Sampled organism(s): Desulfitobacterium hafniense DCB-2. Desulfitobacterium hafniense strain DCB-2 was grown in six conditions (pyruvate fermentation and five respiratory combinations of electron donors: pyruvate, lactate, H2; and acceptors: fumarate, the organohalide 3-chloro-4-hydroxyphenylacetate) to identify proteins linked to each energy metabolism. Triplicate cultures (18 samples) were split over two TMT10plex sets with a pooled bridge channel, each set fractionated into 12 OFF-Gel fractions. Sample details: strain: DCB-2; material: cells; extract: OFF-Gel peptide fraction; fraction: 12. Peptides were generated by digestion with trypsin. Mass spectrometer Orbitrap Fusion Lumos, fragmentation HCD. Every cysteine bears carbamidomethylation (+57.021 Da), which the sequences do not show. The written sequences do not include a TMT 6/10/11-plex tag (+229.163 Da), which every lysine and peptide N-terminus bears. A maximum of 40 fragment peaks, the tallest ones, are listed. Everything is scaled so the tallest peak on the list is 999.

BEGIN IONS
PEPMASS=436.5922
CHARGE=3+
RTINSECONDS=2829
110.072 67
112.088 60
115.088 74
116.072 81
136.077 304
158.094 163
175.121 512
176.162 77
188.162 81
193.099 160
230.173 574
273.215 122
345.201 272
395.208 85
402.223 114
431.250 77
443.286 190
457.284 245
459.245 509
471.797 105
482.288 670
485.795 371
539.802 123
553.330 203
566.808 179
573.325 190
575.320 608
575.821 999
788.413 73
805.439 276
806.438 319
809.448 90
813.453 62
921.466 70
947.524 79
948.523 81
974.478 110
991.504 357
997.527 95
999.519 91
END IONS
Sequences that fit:
* DGGPKGYR (99%)
PTMs: only the fixed ones; Chemical formula: C52[13C]8H96N14[15N]2O16; Theoretical neutral mass: 1306.7399 Da; Bonds covered: 6 of 7; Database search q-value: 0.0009; Protein: Pyridoxamine 5'-phosphate oxidase-related FMN-binding (Dhaf_0013, B8FXX7); Residues whose order the peaks leave open: P4-K5
Fragment ions:
mz,ion
175.121,y1
395.208,y3
482.288,y7++
345.201,b1
402.223,b2
459.245,b3
457.284,b5++
485.795,b6++
158.094,y1-NH3
431.250,a3
112.088,immonium R-NH3
136.077,immonium Y
230.173,whole tag